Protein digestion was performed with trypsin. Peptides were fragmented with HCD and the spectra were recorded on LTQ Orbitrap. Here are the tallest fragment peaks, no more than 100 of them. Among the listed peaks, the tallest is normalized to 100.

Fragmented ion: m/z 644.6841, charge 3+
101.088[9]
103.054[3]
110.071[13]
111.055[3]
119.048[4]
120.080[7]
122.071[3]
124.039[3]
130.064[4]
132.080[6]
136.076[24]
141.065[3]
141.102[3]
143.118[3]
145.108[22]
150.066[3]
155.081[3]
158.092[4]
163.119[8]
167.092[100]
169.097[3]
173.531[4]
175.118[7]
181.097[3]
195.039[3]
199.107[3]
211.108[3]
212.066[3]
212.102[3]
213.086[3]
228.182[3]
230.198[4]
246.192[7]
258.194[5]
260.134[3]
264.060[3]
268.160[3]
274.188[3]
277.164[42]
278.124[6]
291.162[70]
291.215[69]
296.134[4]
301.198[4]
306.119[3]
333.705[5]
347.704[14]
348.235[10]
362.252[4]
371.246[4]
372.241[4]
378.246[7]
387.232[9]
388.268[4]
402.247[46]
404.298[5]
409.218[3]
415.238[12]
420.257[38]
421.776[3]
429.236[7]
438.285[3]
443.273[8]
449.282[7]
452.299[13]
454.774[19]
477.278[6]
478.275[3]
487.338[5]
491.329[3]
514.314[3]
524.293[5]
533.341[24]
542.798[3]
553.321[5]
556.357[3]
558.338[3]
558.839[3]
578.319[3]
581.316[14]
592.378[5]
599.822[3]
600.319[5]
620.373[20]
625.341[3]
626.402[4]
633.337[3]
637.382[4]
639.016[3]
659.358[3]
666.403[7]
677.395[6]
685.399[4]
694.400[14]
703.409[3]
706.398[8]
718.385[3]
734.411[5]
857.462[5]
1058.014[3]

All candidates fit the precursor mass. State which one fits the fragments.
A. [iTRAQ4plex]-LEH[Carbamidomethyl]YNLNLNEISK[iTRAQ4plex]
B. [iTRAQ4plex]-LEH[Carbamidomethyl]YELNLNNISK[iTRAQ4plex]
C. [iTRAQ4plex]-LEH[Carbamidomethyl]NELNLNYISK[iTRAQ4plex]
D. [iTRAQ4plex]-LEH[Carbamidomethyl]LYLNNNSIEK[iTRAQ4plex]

Option D. Ion matches (b and y): 10 for A, 7 for B, 7 for C and 15 for D.

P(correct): 0.90
Identified fragments: 110.071 = imm H, 136.076 = imm Y, 145.108 = cleaved tag, 230.198 = a1+, 258.194 = b1+, 274.188 = y1-NH3+, 291.162 = b3++, 291.215 = y1+, 347.704 = b4++, 387.232 = b2+, 402.247 = y2-H2O+, 420.257 = y2+, 429.236 = b5++, 533.341 = y3+, 542.798 = b7++, 553.321 = a3+, 581.316 = b3+, 599.822 = b8++, 620.373 = y4+, 639.016 = p-NH3+++, 666.403 = a4+, 694.400 = b4+, 734.411 = y5+, 857.462 = b5+